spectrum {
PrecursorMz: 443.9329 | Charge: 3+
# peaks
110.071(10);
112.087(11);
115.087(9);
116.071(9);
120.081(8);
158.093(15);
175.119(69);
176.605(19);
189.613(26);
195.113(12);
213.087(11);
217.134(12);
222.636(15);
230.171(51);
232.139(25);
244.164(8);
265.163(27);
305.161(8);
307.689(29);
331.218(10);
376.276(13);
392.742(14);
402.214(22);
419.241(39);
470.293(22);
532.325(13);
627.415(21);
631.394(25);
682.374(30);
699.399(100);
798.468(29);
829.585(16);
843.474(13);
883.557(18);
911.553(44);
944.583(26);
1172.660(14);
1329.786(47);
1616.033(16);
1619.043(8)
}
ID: [TMT6plex]-TRPDVLPFR - 99%
Modified residues: a TMT 6/10/11-plex tag on the N-terminus; Formula: C58[13C]4H101N16[15N]O15; Bonds covered: 6 of 8; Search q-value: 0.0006; Taxon: Homo sapiens; Observed mass: 1328.777 Da
Fragment annotation: y(1) 175.119; y(3) 419.241; y(4) 532.325; y(5) 631.394; y(7) 843.474; b(1) 331.218; b(2)²⁺ 244.164; b(4) 699.399; b(5) 798.468; b(6) 911.553; y(1)-NH3 158.093; y(2)-NH3 305.161; y(3)-NH3 402.214; y(5)-NH3²⁺ 307.689; b(2)-NH3 470.293; b(4)-NH3 682.374; a(6) 883.557; prec 1329.786; PD internal 213.087; immonium R-NH3 112.087; immonium F 120.081; intact tag 230.171

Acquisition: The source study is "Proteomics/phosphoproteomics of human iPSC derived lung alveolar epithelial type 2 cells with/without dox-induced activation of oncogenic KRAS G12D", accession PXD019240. Sampled organism(s): Homo sapiens. Enzyme: trypsin. These spectra were measured on Q Exactive HF-X. Multiply charged fragments may be listed at their singly charged m/z, since the data were charge-deconvoluted.